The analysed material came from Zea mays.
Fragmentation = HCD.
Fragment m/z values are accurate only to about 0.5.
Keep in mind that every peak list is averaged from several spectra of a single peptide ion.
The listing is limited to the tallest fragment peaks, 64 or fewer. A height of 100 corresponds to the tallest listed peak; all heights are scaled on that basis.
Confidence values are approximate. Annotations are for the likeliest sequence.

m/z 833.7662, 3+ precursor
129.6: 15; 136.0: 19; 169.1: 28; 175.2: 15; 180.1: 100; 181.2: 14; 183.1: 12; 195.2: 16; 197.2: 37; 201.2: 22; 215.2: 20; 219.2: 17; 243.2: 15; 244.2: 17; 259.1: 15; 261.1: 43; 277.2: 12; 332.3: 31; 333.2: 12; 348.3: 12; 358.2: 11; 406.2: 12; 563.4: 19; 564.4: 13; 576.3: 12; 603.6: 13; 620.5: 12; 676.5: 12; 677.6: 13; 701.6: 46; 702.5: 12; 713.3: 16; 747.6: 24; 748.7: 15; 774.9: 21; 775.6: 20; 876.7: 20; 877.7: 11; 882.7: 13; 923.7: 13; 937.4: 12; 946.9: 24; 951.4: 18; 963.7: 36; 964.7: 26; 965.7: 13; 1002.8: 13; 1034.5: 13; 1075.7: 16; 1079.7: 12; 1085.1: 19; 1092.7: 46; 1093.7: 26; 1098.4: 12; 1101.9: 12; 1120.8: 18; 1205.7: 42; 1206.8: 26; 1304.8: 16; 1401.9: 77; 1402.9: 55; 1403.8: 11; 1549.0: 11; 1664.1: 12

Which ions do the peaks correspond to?
563.4 y4
676.5 y5 +L
747.6 y6 +A
876.7 y7 +E
963.7 y8 +S
1092.7 y9 +E
1205.7 y10 +L
603.6 y10 2+
1304.8 y11 +V
1401.9 y12 +P
701.6 y12 2+
1549.0 y13 +F
774.9 y13 2+
1664.1 y14 +D
946.9 y16 2+ +EV
261.1 b2 +LM(+15.99)
332.3 b3 +A
951.4 b8
243.2 b2-H2O
1075.7 y9-NH3 or y18-H2O 2+
748.7 y6 iso1
877.7 y7 iso1
964.7 y8 iso1
1093.7 y9 iso1
1206.8 y10 iso1
1402.9 y12 iso1

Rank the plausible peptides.
LM(+15.99)AFEEVDFPVLESEALFIRK, probability 99%

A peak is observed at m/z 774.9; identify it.
The ion observed at m/z 774.9 is y13 2+. It represents the last 13 residues (FPVLESEALFIRK), charge 2+.

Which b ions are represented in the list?
b2, b3 and b8.

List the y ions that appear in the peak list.
y4, y5, y6, y7, y8, y9, y10, y11, y12, y13, y14 and y16.